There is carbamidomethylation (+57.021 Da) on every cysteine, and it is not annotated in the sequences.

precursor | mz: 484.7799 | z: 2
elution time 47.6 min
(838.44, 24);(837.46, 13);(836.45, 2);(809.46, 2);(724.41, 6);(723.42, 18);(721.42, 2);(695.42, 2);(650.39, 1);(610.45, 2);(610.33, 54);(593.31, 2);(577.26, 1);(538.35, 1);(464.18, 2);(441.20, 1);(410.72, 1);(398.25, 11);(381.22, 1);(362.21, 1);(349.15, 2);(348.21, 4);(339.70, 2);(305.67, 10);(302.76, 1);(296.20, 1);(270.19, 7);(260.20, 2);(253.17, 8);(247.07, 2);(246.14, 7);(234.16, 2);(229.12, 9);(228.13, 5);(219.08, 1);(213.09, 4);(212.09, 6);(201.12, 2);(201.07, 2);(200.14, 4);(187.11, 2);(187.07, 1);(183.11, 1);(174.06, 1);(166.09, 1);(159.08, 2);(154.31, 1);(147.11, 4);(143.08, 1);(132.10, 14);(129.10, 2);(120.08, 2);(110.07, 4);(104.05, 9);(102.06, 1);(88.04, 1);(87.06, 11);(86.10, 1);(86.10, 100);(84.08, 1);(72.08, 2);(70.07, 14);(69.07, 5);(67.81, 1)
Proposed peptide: LRQPDLNI (99%)
Formula: C42H73N13O13
Monoisotopic mass: 967.5451 Da
Share of listed intensity explained: 77%
Bond coverage: 5 of 7
Protein match: Succinate dehydrogenase assembly factor 2-A, mitochondrial (CG14757, Q4V5I9)
Position in protein: 156-163
Neutral mass: 967.545 Da
Residues whose order the peaks leave open: L1-R2, P4-D5
Explained peaks:
  70.07 imm. P
  86.10 imm. L/I
  87.06 imm. N
  88.04 imm. D
  132.10 y1
  213.09 int. PD
  228.13 y2-H2O
  229.12 y2-NH3
  246.14 y2
  253.17 b2-NH3
  270.19 b2
  305.67 b5++
  362.21 b6++
  398.25 b3
  410.72 b7-NH3++
  593.31 b5-NH3
  610.33 b5
  695.42 a6
  723.42 b6
  837.46 b7
  838.44 y7-NH3

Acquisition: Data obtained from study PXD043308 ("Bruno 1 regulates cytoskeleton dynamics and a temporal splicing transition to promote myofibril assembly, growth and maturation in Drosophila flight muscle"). The specimen is from Drosophila melanogaster. Sample details: material: flight muscle. Protease: trypsin. Acquisition details: instrument Q Exactive HF, fragmentation HCD.